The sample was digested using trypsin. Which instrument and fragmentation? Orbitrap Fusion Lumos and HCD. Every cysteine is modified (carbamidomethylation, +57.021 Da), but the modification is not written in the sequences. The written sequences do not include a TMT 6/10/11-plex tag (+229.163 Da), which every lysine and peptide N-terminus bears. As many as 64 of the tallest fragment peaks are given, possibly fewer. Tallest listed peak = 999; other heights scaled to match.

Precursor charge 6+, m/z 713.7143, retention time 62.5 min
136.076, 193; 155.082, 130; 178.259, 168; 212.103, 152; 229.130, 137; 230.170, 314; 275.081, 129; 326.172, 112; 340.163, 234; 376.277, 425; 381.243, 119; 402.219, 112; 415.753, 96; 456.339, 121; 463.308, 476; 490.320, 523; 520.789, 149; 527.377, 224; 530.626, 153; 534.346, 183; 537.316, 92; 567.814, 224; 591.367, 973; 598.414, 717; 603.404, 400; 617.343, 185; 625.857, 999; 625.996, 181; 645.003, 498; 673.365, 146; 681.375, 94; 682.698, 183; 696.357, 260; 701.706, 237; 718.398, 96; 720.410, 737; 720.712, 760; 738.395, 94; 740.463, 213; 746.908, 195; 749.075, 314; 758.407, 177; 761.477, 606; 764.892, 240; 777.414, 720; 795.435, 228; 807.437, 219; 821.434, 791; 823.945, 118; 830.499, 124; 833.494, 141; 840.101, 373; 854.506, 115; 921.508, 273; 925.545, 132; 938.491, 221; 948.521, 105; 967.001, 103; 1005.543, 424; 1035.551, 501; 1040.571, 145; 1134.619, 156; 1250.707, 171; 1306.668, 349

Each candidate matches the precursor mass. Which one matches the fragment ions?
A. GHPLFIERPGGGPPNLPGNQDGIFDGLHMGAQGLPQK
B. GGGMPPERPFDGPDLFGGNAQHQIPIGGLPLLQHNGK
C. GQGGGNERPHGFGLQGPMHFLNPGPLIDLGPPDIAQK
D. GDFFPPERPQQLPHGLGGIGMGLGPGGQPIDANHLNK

Chosen: D (GDFFPPERPQQLPHGLGGIGMGLGPGGQPIDANHLNK). For the b and y ions, the match counts are 1 for A, 2 for B, 3 for C and 29 for D.

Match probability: 99%
Annotation: internal GP (155.08); internal GPG (212.10); cleaved tag (230.17); internal PID (326.17); internal PGGQ (340.16); y(1) (376.28); b(2) (402.22); y(2) (490.32); y(7)++ (520.79); y(13)+++ (530.63); y(3) (603.40); y(9)-NH3++ (617.34); y(9)++ (625.86); b(14)+++ (626.00); b(15)+++ (645.00); y(10)-NH3++ (681.38); b(16)+++ (682.70); b(4) (696.36); b(17)+++ (701.71); y(11)++ (718.40); b(18)+++ (720.71); y(12)-NH3++ (738.40); y(4) (740.46); y(12)++ (746.91); b(19)+++ (758.41); b(11)++ (764.89); b(20)+++ (777.41); y(13)++ (795.44); b(12)++ (821.43); y(14)++ (823.95); b(22)+++ (840.10); y(5) (854.51); y(6) (925.55); b(14)++ (938.49); b(15)++ (967.00); y(7) (1040.57); y(9) (1250.71)